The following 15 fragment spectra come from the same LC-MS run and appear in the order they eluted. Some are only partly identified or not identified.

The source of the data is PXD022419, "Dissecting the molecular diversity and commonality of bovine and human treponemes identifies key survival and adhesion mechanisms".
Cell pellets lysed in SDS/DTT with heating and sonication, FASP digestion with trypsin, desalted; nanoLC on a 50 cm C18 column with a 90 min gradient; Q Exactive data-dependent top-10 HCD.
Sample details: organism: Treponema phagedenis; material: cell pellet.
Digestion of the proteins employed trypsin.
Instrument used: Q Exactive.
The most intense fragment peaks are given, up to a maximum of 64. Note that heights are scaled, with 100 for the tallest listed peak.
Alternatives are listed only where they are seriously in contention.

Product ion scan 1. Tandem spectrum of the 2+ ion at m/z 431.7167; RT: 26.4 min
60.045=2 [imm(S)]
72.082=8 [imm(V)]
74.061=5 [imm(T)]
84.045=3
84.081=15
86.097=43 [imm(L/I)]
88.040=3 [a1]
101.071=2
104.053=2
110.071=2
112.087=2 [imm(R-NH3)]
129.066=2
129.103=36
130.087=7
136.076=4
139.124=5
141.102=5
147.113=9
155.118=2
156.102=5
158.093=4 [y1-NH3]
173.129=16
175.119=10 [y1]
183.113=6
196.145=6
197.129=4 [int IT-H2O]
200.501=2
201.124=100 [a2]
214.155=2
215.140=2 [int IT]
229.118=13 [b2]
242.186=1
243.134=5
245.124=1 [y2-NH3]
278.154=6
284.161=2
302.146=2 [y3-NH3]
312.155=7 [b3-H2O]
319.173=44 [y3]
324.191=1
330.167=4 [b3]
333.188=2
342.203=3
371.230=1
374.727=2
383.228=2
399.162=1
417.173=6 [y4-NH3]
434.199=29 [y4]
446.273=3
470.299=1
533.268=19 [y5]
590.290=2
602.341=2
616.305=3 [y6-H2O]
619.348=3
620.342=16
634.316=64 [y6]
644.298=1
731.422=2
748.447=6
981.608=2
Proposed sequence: DITVDGSR (99%)
Error: -0.4 ppm | Cleavages seen: 5 of 7

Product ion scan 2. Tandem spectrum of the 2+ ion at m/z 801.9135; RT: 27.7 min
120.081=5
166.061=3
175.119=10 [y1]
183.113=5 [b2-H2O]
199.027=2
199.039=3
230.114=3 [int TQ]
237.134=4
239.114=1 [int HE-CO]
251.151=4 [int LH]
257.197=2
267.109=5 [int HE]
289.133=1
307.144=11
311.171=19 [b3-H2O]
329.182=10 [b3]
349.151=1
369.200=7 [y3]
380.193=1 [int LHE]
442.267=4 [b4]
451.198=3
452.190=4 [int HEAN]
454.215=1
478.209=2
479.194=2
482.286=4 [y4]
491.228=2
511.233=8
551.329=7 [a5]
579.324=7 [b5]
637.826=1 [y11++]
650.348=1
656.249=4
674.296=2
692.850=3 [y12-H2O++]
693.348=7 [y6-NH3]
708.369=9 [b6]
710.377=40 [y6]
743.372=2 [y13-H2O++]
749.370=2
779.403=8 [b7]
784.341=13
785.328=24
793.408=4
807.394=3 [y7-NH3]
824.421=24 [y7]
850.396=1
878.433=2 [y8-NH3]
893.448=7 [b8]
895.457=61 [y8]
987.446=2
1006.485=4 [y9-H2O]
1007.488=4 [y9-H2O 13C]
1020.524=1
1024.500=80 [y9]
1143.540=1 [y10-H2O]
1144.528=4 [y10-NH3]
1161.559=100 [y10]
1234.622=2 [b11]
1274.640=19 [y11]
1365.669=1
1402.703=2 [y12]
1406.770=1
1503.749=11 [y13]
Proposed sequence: VTQLHEANPMLGHR (99%)
Error: +1.7 ppm | Cleavages seen: 11 of 13

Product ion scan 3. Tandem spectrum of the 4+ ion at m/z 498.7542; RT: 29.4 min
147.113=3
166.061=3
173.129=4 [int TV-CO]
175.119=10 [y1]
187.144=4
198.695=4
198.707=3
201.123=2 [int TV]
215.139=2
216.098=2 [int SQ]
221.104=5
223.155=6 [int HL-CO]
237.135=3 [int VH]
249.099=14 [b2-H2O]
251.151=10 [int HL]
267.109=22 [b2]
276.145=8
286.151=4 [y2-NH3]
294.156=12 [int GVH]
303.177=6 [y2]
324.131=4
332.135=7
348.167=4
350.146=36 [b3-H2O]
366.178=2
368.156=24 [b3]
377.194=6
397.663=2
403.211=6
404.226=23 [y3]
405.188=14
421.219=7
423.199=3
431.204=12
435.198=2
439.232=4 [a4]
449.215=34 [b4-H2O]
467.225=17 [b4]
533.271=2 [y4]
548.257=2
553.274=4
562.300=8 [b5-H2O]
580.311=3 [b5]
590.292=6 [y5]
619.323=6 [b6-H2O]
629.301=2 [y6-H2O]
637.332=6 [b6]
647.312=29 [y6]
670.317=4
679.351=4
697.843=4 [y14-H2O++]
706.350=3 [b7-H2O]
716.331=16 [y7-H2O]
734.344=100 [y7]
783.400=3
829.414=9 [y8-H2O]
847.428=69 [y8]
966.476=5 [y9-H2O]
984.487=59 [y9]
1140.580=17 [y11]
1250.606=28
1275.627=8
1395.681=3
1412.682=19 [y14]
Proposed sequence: EHTVIGSQGVHLSGGETQR (99%)
Error: +2.8 ppm | Cleavages seen: 15 of 18

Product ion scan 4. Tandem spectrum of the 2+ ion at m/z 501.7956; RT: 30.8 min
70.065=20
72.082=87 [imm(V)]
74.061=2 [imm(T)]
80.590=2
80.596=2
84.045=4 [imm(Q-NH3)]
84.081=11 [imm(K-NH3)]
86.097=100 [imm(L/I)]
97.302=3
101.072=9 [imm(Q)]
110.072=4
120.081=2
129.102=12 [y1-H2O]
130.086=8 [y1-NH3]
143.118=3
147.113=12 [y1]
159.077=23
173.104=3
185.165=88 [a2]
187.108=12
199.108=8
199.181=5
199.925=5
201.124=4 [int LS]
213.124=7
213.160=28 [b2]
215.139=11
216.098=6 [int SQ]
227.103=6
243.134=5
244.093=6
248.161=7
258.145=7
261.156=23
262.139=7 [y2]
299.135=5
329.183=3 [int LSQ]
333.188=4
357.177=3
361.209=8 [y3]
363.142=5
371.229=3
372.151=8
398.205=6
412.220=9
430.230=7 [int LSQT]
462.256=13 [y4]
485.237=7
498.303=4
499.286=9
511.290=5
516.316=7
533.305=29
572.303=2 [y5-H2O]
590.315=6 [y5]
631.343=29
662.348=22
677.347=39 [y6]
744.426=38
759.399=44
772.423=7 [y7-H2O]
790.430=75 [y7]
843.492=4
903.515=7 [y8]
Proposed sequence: VILSQTVDK (99%)
Error: +0.9 ppm | Cleavages seen: 8 of 8
Another precursor seems to contribute: LEPESIASR/2 at m/z 501.27, with b2 243.13, y3 333.19, y5 533.31, y6 662.35, y7 759.40

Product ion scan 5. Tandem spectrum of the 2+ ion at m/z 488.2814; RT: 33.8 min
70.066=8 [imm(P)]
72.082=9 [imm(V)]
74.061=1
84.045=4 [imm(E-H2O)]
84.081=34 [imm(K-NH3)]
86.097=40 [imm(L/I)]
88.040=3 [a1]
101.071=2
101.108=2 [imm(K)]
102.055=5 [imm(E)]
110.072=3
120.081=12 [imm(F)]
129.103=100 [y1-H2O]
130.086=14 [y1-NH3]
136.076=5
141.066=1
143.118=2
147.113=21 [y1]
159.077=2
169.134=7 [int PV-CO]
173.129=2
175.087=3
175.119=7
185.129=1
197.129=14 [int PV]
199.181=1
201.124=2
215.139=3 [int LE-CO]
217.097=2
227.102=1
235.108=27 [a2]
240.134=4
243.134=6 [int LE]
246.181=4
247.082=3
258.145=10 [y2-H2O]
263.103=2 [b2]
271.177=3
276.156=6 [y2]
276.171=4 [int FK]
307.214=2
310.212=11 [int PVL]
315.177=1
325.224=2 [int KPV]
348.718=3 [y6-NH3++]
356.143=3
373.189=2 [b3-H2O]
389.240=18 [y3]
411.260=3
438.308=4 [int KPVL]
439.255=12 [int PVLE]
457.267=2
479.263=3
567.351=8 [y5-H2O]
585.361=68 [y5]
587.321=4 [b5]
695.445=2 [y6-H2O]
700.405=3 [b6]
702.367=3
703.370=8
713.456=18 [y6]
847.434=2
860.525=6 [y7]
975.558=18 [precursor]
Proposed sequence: DFKPVLEK (99%)
Error: +4.7 ppm | Cleavages seen: 6 of 7

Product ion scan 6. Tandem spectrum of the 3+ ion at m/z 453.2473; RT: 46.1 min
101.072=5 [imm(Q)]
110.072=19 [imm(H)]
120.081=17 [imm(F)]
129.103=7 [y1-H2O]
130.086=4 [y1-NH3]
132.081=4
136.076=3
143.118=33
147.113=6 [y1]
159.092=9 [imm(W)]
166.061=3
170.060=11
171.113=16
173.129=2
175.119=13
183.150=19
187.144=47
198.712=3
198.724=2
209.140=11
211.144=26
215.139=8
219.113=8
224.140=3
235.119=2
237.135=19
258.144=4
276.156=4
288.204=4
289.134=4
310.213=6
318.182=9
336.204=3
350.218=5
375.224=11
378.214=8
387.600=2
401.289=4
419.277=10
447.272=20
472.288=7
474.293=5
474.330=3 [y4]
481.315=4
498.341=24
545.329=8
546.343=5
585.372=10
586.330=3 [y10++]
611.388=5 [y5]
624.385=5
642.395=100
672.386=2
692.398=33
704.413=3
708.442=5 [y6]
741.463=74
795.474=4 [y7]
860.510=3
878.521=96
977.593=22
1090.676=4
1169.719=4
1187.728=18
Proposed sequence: WFTQSPHITLK (90%)
Error: +0.8 ppm | Cleavages seen: 6 of 10
Another precursor seems to contribute: VAPLVHVGSPLIR/3 at m/z 453.28, with b2 171.11, y1 175.12, y2 288.20, y3 401.29, y4 498.34, y5 585.37, y6 642.40, y7 741.46, y8 878.52, y9 977.59, y10 1090.68, y11 1187.73

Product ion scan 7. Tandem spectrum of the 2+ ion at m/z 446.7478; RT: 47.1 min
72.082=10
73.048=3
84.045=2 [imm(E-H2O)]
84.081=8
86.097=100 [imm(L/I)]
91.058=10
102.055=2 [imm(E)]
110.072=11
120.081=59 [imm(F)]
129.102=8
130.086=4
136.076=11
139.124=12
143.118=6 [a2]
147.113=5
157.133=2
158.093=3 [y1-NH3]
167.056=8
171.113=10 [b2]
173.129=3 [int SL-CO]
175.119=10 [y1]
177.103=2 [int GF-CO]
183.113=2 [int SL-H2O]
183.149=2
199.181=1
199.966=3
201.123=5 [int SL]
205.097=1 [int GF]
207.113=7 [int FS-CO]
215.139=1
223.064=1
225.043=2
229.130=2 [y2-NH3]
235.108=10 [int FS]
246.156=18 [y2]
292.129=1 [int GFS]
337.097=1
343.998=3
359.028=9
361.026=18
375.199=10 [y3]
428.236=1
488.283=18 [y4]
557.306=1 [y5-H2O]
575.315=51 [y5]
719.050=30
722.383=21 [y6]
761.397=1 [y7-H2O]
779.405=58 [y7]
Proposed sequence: LGFSLEAR (99%)
Error: -0.4 ppm | Cleavages seen: 7 of 7

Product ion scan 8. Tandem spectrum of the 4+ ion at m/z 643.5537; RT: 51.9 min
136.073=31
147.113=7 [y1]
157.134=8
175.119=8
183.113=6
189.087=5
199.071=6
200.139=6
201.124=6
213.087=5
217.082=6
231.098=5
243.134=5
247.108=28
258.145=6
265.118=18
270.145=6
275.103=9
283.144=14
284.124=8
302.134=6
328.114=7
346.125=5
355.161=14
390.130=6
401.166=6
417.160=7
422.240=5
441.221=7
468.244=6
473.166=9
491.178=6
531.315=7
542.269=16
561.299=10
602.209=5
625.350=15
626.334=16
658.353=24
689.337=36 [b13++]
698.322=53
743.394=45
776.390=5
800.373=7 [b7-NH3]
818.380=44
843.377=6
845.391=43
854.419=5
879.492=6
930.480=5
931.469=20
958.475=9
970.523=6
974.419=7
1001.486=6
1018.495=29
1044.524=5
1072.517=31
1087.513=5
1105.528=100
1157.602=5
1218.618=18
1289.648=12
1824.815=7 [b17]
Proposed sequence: HGKDHEIDVAFGAFGENPIGM[+15.9949]ADK (60%); none of these (40%)
Another precursor seems to contribute: RNPAGSDFINIPDAAIEK/3 at m/z 643.33, with y5 531.32, b7 698.32, y7 743.39, b8 845.39, b9 958.48, y9 970.52, b10 1072.52

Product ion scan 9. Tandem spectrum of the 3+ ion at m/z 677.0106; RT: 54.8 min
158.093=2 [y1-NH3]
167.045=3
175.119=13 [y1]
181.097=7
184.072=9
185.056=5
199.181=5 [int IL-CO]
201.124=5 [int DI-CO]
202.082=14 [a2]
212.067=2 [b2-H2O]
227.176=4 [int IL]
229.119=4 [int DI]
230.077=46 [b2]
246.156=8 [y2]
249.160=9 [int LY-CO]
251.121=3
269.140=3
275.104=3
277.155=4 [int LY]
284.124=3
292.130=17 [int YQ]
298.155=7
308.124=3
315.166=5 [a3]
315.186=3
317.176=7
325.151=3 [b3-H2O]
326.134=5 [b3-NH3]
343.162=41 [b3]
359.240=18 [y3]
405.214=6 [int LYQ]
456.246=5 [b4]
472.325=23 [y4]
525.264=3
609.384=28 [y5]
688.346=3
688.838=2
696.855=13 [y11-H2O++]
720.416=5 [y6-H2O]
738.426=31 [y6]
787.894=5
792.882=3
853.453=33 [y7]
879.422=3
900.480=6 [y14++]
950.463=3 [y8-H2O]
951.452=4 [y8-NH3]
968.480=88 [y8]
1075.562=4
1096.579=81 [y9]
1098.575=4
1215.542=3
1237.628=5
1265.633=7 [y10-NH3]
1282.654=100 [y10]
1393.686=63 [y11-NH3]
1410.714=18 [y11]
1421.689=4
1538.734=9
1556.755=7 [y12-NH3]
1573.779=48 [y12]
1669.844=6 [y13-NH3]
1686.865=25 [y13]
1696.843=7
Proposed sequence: NDILYQWKDDEHLLAR (99%)
Error: +1.7 ppm | Cleavages seen: 14 of 15

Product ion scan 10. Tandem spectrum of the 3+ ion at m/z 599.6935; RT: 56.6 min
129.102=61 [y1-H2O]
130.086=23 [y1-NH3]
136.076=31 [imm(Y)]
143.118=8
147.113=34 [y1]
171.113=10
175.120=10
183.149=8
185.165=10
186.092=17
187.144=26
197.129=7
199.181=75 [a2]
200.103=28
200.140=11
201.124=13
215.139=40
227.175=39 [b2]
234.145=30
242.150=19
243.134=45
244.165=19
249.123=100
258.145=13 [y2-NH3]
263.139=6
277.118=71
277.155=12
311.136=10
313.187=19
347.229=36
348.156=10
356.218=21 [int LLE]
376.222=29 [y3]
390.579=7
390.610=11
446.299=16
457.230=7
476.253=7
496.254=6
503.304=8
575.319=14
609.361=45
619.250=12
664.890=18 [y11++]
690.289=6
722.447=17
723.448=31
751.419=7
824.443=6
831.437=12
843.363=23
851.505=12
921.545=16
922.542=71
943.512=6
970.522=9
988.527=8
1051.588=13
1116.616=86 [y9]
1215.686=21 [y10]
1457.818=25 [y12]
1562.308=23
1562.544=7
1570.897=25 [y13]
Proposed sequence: ILLELVPRPQVYTQK (99%)
Error: +1.5 ppm | Cleavages seen: 7 of 14
Another precursor seems to contribute: FEAQIYVLSK/2 at m/z 599.33, with y2 234.15, b2 277.12, y3 347.23, b3 348.16, y4 446.30, y5 609.36, y6 722.45, y8 921.55

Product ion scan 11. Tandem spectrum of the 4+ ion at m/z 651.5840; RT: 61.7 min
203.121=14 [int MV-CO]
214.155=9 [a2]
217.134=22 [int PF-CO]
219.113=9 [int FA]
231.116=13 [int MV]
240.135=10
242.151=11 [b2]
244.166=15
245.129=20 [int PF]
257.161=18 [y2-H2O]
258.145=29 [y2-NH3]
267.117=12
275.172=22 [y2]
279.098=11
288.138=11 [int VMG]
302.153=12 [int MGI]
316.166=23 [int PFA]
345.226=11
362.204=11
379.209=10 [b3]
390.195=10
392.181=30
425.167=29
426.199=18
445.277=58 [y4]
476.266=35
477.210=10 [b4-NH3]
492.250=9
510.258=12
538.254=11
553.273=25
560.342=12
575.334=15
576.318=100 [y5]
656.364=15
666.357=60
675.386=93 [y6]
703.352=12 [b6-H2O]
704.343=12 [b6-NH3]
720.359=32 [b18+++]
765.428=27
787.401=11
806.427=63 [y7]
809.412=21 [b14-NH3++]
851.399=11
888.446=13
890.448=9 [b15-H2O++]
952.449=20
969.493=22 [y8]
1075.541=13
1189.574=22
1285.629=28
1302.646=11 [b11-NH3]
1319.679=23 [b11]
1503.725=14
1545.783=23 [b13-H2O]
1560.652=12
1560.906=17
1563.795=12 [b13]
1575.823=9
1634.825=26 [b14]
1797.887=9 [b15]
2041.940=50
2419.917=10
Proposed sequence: QIHDLNKENNLPFAYMVMGIQK (90%)
Error: +1.3 ppm | Cleavages seen: 10 of 21

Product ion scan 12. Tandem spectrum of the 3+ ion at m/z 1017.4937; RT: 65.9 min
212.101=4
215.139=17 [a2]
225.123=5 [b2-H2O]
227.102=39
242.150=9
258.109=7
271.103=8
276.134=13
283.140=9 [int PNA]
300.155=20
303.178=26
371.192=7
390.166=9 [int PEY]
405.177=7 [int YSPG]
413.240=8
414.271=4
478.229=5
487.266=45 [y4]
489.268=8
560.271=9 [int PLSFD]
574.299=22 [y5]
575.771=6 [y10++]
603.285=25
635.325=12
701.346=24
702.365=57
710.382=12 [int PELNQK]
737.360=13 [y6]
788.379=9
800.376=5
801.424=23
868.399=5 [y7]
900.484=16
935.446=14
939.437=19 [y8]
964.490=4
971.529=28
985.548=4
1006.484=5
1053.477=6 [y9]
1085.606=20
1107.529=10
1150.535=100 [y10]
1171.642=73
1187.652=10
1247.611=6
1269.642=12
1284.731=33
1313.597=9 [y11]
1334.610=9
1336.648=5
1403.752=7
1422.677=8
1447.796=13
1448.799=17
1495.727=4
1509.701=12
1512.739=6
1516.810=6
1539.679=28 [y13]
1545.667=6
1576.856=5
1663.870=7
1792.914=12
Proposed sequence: ELPELNQKPLSFDPEYPNAMYSPGWK (90%)
Error: +2.0 ppm | Cleavages seen: 9 of 25
Another precursor seems to contribute: LQESQYISLAVVVGQDQR/2 at m/z 1017.05, with b2 242.15, y2 303.18, b3 371.19, y5 603.29, y7 801.42, y8 900.48, y9 971.53, y11 1171.64, y12 1284.73, y13 1447.80

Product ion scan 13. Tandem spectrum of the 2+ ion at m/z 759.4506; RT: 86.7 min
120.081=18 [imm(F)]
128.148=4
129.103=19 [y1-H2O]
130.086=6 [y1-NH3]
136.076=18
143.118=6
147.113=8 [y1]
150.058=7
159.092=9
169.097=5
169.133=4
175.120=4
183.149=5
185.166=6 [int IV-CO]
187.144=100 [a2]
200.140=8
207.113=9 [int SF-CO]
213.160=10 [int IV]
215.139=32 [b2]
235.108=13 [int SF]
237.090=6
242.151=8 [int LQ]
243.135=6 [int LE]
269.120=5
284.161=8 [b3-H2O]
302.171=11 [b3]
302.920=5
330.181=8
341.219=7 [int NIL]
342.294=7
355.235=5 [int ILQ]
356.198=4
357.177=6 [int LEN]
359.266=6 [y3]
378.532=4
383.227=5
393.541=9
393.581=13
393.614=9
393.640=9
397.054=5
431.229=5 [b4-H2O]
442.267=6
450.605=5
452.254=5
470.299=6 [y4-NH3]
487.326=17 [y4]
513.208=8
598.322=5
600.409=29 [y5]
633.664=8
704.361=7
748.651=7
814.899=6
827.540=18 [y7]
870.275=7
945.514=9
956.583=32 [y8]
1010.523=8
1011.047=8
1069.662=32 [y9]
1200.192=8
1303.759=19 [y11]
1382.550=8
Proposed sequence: TISFLENILQIVK (99%)
Error: +0.1 ppm | Cleavages seen: 9 of 12

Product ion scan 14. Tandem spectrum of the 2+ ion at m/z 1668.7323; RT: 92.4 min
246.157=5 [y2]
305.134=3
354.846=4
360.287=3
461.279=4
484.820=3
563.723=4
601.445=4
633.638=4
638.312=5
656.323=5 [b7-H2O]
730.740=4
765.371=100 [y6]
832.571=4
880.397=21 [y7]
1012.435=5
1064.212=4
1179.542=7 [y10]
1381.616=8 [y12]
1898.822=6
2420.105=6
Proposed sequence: SVDLSTALMDVC[+57.0215]NEYAADMAALDDPYMQAR (60%); none of these (40%)

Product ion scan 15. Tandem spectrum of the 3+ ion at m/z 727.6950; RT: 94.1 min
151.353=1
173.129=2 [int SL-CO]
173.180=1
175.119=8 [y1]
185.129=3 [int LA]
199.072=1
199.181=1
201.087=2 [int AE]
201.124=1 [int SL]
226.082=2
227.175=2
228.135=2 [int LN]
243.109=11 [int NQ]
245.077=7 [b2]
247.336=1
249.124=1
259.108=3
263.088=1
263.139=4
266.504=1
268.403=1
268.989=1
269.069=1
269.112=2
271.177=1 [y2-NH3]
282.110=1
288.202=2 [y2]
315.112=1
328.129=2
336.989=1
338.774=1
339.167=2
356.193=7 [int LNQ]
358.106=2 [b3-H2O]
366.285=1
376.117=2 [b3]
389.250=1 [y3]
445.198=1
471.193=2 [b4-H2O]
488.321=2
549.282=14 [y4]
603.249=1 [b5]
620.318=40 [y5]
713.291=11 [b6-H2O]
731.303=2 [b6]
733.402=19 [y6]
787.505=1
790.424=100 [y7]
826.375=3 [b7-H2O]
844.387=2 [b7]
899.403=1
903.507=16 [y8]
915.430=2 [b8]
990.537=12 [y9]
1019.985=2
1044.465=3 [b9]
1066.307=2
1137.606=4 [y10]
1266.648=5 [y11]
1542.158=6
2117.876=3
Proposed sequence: EDMLNQLAEFSLGIAC[+57.0215]TIR (99%)
Error: +1.2 ppm | Cleavages seen: 16 of 18